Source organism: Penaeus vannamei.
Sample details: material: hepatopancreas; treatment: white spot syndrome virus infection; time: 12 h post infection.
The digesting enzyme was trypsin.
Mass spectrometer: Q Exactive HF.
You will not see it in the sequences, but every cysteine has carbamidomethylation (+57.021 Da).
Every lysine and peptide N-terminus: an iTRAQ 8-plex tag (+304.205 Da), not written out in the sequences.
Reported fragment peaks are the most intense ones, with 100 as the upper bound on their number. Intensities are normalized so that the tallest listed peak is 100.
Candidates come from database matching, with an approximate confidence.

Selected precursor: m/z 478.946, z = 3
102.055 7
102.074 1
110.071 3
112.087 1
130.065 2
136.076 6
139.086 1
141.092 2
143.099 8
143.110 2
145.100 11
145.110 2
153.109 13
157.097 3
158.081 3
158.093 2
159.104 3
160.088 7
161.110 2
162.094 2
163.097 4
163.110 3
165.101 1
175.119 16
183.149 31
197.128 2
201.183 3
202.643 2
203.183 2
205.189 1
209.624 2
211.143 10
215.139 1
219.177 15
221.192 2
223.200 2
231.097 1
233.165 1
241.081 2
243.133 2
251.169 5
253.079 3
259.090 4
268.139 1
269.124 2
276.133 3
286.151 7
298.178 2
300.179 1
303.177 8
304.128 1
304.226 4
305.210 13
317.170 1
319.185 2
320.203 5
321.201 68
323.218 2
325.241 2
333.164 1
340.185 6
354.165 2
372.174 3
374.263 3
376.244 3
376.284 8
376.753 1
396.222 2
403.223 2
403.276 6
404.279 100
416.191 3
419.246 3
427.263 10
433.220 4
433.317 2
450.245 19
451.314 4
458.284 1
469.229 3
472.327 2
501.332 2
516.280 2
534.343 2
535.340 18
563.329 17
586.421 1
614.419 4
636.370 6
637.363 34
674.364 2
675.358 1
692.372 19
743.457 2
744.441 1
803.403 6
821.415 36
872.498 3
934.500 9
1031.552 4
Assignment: VPIEELFQR 99%
Modifications: only the fixed ones
Matched intensity: 54%
Measured neutral mass: 1433.816 Da
Explained peaks: 404.279 is b1, 821.415 is y6, 183.149 is internal-PI-CO, 692.372 is y5, 450.245 is y3, 563.329 is y4, 175.119 is y1, 305.210 is cleaved tag, 211.143 is internal-PI, 934.500 is y7, 376.284 is a1, 303.177 is y2, 102.055 is E immonium, 286.151 is y2-NH3, 340.185 is internal-PIE, 803.403 is y6-H2O, 259.090 is internal-EE, 614.419 is b3, 1031.552 is y8, 433.220 is y3-NH3, 276.133 is internal-FQ, 469.229 is internal-PIEE, 872.498 is b5, 372.174 is internal-IEE, 674.364 is y5-H2O, 243.133 is internal-IE, 743.457 is b4, 241.081 is internal-EE-H2O, 516.280 is y8²⁺, 158.093 is y1-NH3, 501.332 is b2, 354.165 is internal-IEE-H2O, 586.421 is a3, 231.097 is internal-EE-CO, 112.087 is R-NH3 immonium, 215.139 is internal-IE-CO